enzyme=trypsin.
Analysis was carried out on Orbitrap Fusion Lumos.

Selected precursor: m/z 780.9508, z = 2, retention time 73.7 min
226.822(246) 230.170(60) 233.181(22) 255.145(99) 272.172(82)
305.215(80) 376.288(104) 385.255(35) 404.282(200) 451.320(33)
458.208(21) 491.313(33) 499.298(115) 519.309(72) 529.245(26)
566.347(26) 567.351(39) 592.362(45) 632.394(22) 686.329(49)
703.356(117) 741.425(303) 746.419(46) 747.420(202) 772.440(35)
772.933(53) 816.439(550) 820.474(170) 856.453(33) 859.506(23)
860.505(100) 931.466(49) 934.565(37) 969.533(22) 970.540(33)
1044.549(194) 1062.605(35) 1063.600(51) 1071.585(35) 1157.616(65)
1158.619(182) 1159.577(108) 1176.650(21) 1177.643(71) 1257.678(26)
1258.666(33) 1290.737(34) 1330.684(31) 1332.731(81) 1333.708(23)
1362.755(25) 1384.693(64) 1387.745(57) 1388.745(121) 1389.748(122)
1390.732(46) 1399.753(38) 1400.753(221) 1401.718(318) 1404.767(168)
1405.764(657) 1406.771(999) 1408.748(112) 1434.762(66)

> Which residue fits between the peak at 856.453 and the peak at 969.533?
The gap is 113.080, which matches leucine or isoleucine (L/I), residue mass 113.084.

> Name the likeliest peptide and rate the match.
[+304.2071]-VSTLDLENLPR - almost certain

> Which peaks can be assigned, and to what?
[(741.425, "y6"), (404.282, "b1"), (820.474, "b5"), (499.298, "y4"), (376.288, "a1"), (255.145, "y2-17"), (272.172, "y2"), (305.215, "cleaved tag"), (1157.616, "y10"), (592.362, "b3"), (772.440, "p-17^2"), (1062.605, "b7"), (385.255, "y3"), (856.453, "y7"), (491.313, "b2"), (969.533, "y8"), (1176.650, "b8")]
Likely co-fragmented peptide: [+304.2071]-VDLDLPTMQAR (2+, m/z 781.93): b2 519.309, b3 632.394, y6 703.356, b4 747.420, y7 816.439, b5 860.505, y8 931.466, y9 1044.549, y10 1159.577, b10 1388.745